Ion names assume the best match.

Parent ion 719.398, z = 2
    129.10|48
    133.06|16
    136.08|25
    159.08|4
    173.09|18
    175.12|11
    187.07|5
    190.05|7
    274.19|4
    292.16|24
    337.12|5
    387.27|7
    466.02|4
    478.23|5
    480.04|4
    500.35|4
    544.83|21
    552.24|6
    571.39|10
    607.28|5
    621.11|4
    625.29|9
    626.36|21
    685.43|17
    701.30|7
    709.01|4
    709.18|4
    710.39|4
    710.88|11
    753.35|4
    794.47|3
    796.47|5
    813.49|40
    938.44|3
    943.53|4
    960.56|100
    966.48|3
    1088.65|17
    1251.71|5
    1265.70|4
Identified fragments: 175.12 = y1+ +R | 274.19 = y2+ +V | 387.27 = y3+ +L | 500.35 = y4+ +L | 571.39 = y5+ +A | 685.43 = y6+ +N | 813.49 = y7+ +Q | 960.56 = y8+ +F | 1088.65 = y9+ +K | 544.83 = y9++ | 1251.71 = y10+ +Y | 626.36 = y10++ | 187.07 = b2+ +GE | 478.23 = b4+ +YK | 625.29 = b5+ +F | 753.35 = b6+ +Q | 938.44 = b8+ +NA | 796.47 = y7-NH3+ | 943.53 = y8-NH3+ | 607.28 = b5-H2O+ | 159.08 = a2+ | 710.39 = precursor-H2O++ | 710.88 = precursor-NH3++ | 292.16 = int. YK | 136.08 = Y immonium
Candidate: GEYKFQNALLVR (confidence 0.99)
PTMs: none; Formula: C66H104N18O18; Calculated monoisotopic mass: 1436.7776 Da; Share of listed intensity explained: 73%; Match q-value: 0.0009; From protein: Albumin (ALB, P02768); Taxon: Homo sapiens

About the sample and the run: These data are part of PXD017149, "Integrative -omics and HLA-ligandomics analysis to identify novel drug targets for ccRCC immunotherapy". Species sampled: Homo sapiens. Conditions of this sample: material: tumor tissue; clinical group: clear cell renal cell carcinoma; extract: HLA class II peptides (Tü39 and L243 immunoprecipitation). Enzyme field: none; sample not digested. Tandem mass spectra were obtained on LTQ Orbitrap by means of HCD fragmentation.